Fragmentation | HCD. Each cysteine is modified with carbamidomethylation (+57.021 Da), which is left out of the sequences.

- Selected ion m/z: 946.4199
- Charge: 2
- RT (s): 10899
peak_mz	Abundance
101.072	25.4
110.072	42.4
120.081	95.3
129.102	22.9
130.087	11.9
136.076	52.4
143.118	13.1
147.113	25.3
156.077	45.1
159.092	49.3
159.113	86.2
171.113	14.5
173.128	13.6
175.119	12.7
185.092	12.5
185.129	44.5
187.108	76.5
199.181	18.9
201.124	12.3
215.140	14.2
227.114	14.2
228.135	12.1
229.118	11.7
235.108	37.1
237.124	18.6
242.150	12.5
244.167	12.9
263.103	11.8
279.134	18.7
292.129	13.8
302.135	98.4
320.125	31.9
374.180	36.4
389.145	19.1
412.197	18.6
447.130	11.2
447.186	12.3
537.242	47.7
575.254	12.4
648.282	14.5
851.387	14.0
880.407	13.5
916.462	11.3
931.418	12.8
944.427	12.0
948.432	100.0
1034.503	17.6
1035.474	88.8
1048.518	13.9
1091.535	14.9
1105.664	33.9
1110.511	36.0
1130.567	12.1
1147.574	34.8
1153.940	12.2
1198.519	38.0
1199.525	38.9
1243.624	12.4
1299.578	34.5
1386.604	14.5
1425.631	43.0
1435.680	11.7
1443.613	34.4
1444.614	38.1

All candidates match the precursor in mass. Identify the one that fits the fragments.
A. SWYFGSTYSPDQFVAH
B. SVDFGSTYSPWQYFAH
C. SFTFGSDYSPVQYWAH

(B)
Matches among the b and y ions: 2 for A, 13 for B and 3 for C.

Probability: 0.99
Peak annotations: Imm-Q 101.07, Imm-H 110.07, Imm-F 120.08, Imm-Y 136.08, y1 156.08, Imm-W 159.09, a2 159.11, internal SP 185.09, b2 187.11, y2 227.11, internal DF-CO 235.11, internal DF 263.10, internal QY 292.13, b3 302.14, internal DFG 320.13, y3 374.18, internal PWQ 412.20, y4 537.24, b6-H2O 575.25, y5-NH3 648.28, y6 851.39, y7-NH3 931.42, y7 948.43, y8 1035.47, y9 1198.52, y9 13C 1199.53, y10 1299.58, y11 1386.60, y12-H2O 1425.63, y12 1443.61, y12 13C 1444.61